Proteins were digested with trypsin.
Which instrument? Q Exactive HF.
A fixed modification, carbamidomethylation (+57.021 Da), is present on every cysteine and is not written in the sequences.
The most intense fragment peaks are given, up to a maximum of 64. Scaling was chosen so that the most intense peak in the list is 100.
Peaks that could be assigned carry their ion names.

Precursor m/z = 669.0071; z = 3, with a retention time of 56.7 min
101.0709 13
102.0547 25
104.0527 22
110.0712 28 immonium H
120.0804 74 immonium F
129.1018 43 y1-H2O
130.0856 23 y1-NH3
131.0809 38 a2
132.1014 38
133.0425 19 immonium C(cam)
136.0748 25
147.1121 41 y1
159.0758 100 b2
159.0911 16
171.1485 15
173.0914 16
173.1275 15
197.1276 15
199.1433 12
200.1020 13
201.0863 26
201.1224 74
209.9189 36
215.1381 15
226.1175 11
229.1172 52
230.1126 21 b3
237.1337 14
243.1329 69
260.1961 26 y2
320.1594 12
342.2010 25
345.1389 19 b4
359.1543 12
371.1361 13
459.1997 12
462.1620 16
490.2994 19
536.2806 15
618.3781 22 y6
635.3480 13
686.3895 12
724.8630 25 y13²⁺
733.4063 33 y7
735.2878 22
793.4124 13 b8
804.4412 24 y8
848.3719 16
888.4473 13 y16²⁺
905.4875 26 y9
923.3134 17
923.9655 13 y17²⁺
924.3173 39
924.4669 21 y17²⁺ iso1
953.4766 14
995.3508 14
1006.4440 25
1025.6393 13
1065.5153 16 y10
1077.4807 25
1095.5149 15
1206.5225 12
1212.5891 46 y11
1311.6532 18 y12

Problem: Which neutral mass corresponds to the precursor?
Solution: M = (m/z − 1.00728) × 3 = 2003.999 Da.

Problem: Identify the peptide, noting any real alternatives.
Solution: TGADLVHVFCTADSATVIK (prob. 0.99)

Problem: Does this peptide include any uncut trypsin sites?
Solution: No.

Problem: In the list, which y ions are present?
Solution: y1, y2, y6, y7, y8, y9, y10, y11, y12, y13, y16 and y17.

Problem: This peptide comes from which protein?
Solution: ATP-dependent (S)-NAD(P)H-hydrate dehydratase (LOC116304332, A0A6P8ISN3, Actinia tenebrosa), residues 73 to 91.

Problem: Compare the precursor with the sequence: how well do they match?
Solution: The calculated m/z comes out at 669.0068, for an error of +0.4 ppm.